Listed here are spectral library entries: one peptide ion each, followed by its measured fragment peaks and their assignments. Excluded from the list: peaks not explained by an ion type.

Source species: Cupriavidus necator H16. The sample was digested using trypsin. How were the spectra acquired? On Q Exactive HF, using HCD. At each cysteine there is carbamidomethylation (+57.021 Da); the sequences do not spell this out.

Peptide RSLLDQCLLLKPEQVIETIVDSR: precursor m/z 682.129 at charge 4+
{215.139, 10}(int TI) {243.134, 9}(int IE) {262.151, 87}(y2) {355.161, 23}(int PEQ) {377.178, 24}(y3) {437.217, 10}(b7^2) {454.230, 15}(int PEQV) {470.308, 13}(b4) {476.246, 70}(y4) {483.256, 18}(int KPEQ)
{585.335, 25}(b5) {589.331, 34}(y5) {690.378, 71}(y6) {713.395, 20}(b6) {783.938, 11}(b13^2) {801.411, 24}(y7-H2O) {819.421, 100}(y7) {839.455, 9}(b14-NH3^2) {847.967, 39}(b14^2) {873.424, 19}(b7)
{888.991, 9}(b15-NH3^2) {897.501, 48}(b15^2) {932.506, 31}(y8) {986.509, 32}(b8) {1060.083, 12}(b18-H2O^2) {1099.593, 32}(b9) {1212.678, 73}(b10) {1340.772, 16}(b11) {1385.728, 11}(y12)
Confidence: 0.99